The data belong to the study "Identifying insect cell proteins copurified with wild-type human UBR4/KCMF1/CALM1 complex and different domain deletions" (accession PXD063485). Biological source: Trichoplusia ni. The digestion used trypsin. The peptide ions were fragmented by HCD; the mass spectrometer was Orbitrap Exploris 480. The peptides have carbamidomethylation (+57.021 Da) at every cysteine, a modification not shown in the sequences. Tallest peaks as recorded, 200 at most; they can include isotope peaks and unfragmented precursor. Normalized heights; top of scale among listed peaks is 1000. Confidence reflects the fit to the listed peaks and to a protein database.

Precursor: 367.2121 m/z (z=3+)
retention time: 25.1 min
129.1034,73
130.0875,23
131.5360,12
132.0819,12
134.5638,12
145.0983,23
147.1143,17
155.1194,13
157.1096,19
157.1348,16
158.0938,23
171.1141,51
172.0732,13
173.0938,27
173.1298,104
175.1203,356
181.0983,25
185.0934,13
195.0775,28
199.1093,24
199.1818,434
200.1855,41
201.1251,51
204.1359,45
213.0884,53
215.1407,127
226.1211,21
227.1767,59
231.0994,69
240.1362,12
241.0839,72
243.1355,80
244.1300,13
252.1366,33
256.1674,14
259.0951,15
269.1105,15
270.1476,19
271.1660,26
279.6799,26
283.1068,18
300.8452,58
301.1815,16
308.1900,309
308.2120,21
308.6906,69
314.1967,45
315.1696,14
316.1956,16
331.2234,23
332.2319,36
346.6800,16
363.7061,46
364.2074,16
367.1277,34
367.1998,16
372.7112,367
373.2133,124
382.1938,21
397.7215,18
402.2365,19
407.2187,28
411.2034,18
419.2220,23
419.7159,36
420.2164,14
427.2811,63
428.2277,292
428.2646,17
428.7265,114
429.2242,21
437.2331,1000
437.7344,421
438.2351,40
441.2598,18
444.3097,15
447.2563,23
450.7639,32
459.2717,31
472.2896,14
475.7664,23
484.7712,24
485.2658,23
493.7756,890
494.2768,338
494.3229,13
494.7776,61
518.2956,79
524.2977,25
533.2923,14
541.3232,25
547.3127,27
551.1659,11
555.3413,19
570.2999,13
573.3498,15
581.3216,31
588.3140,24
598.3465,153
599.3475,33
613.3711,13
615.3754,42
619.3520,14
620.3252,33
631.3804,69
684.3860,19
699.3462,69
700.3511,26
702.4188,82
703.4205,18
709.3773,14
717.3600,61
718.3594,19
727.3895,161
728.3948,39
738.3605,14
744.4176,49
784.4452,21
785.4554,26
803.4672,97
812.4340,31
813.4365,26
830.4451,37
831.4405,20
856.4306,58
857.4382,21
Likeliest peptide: LLEEGNLRR
Assignment confidence: near certain, 99%
Modified residues: none; Molecular formula: C46H82N16O15; Intensity explained: 73%; Backbone bonds with an ion: 8 of 8; Measured neutral mass: 1098.614 Da; Order not shown by the fragments: none
Fragment ions:
m/z 157.1096: y1-H2O
m/z 158.0938: y1-NH3
m/z 172.0732: GN internal
m/z 175.1203: y1
m/z 199.1818: a2
m/z 200.1855: a2 isotope
m/z 215.1407: LE-CO internal
m/z 227.1767: b2
m/z 231.0994: EE-CO internal
m/z 241.0839: EE-H2O internal
m/z 243.1355: LE internal
m/z 259.0951: EE internal
m/z 271.1660: y4-NH3++
m/z 279.6799: y4++
m/z 308.1900: y5++
m/z 308.6906: y5++ isotope
m/z 314.1967: y2-NH3
m/z 331.2234: y2
m/z 363.7061: y6-H2O++
m/z 364.2074: y6-H2O++ isotope
m/z 372.7112: y6++
m/z 373.2133: y6++ isotope
m/z 427.2811: y3-NH3
m/z 428.2277: y7-H2O++
m/z 428.7265: y7-H2O++ isotope
m/z 429.2242: y7-H2O++ 2nd isotope
m/z 437.2331: y7++
m/z 437.7344: y7++ isotope
m/z 438.2351: y7++ 2nd isotope
m/z 441.2598: GNLR internal
m/z 444.3097: y3
m/z 484.7712: y8-H2O++
m/z 485.2658: b4
m/z 493.7756: y8++
m/z 494.2768: y8++ isotope
m/z 494.7776: y8++ 2nd isotope
m/z 541.3232: y4-NH3
m/z 598.3465: y5-NH3
m/z 599.3475: y5-NH3 isotope
m/z 615.3754: y5
m/z 727.3895: y6-NH3
m/z 728.3948: y6-NH3 isotope
m/z 744.4176: y6
m/z 856.4306: y7-NH3
m/z 857.4382: y7-NH3 isotope